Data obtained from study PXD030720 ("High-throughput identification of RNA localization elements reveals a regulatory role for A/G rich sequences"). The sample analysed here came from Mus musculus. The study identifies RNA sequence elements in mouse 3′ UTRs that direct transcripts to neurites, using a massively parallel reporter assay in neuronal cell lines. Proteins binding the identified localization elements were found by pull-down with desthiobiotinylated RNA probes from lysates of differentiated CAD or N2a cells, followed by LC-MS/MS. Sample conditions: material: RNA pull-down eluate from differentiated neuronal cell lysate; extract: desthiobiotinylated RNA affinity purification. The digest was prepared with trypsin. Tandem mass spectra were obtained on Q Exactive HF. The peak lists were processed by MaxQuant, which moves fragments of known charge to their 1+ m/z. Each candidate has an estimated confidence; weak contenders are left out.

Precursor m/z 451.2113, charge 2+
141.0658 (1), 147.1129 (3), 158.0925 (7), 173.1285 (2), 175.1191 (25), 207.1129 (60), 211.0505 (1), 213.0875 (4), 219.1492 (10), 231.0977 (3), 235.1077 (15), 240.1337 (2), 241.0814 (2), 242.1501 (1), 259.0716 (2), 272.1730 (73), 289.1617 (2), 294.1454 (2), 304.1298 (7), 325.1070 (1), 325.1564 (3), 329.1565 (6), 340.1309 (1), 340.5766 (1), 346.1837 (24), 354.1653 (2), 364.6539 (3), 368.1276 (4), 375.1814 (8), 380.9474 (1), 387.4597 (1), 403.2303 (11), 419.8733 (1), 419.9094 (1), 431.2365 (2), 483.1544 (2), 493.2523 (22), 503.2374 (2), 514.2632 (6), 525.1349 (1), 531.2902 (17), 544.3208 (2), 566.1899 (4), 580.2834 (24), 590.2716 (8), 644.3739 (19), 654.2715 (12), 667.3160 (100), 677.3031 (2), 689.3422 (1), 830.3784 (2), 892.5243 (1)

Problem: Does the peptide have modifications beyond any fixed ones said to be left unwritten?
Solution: Negative.

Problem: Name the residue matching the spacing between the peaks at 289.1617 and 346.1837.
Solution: A gap of 57.0220 fits glycine (G), residue mass 57.0215.

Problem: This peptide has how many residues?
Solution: It contains 9 residues.

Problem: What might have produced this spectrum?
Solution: AYSSFGGGR [confident, 99%]

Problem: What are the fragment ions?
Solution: {"y1-NH3": 158.0925, "y1": 175.1191, "a2": 207.1129, "b2": 235.1077, "y3": 289.1617, "a3": 294.1454, "b3-H2O": 304.1298, "y7-H2O^2": 325.1564, "y4-NH3": 329.1565, "y4": 346.1837, "y5": 493.2523, "y6": 580.2834, "y7": 667.3160, "y8": 830.3784}

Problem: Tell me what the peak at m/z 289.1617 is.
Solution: m/z 289.1617: y3, the last 3 residues (GGR), charge 1+.

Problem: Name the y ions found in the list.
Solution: y1, y3, y4, y5, y6, y7 and y8.

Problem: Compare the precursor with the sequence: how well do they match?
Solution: Using the theoretical m/z of 451.2118, one obtains an error of -1.0 ppm.